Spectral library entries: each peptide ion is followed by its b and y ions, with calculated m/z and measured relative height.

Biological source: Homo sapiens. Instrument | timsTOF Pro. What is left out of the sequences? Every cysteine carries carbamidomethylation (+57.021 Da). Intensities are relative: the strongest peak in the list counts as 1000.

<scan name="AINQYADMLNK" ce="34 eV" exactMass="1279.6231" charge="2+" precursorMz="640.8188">
<mz>261.156 374.240 505.280 620.307 661.330 691.344 854.408 982.466 1096.509</mz>
<rel>432 288 311 390 148 1000 205 371 311</rel>
<assignment>"y2" "y3" "y4" "y5" "b6" "y6" "y7" "y8" "y9"</assignment>
</scan>

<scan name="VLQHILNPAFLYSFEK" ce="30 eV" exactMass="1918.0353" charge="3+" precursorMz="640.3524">
<mz>467.239 478.277 510.256 591.361 673.319 704.445 705.401 786.403 818.488 933.472 986.578 1004.509 1101.562 1133.647</mz>
<rel>1000 571 886 750 171 622 693 329 757 479 500 486 657 507</rel>
<assignment>"y7++" "b4" "y4" "b5" "y5" "b6" "b12++" "y6" "b7" "y7" "b9" "y8" "y9" "b10"</assignment>
</scan>

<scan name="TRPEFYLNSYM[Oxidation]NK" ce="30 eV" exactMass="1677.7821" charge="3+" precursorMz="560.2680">
<mz>484.251 571.254 631.320 658.286 772.329 794.383 885.413 907.467</mz>
<rel>301 622 1000 564 853 532 500 308</rel>
<assignment>"b4" "y4" "b5" "y5" "y6" "b6" "y7" "b7"</assignment>
</scan>